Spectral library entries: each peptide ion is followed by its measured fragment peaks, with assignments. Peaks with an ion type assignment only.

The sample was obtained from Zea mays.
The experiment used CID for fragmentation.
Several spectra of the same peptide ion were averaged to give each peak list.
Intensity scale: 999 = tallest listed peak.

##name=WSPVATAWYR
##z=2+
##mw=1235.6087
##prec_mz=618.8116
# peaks
{197.122, 51} PV internal
{369.211, 85} PVAT internal
{482.252, 440} y8++
{524.257, 50} y3
{595.298, 342} y4
{596.292, 50} y4 M+1
{678.326, 84} y5-H2O
{696.336, 334} y5
{767.372, 999} y6
{866.446, 267} y7
{963.495, 826} y8
{1050.525, 283} y9
END
Conf.: secure

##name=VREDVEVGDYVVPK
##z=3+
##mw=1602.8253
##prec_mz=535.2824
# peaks
{136.077, 25} imm(Y)
{226.157, 31} y2-H2O
{244.166, 269} y2
{336.118, 28} GDY internal
{343.235, 109} y3
{435.196, 36} VGDY internal
{442.298, 27} y4
{500.254, 216} b4
{599.320, 406} b5
{605.373, 107} y5
{700.370, 118} a6
{720.393, 105} y6
{728.365, 999} b6
{777.425, 631} y7
{827.435, 57} b7
{876.487, 147} y8
{999.479, 76} b9
{1162.543, 27} b10
END
Conf.: secure

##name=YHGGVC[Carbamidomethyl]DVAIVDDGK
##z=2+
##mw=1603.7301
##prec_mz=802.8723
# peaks
{301.124, 930} b2
{319.155, 194} y3
{358.143, 314} b3
{415.164, 200} b4
{434.181, 424} y4
{514.232, 452} b5
{533.247, 673} y5
{646.329, 233} y6
{674.263, 157} b6
{717.368, 445} y7
{721.331, 999} y14++
{789.288, 300} b7
{793.856, 430} precursor-H2O++
{816.436, 265} y8
{888.353, 319} b8
{931.459, 198} y9
{959.389, 290} b9
{1072.472, 352} b10
{1091.486, 263} y10
{1171.537, 174} b11
{1247.572, 144} y12
{1304.601, 689} y13
END
Conf.: secure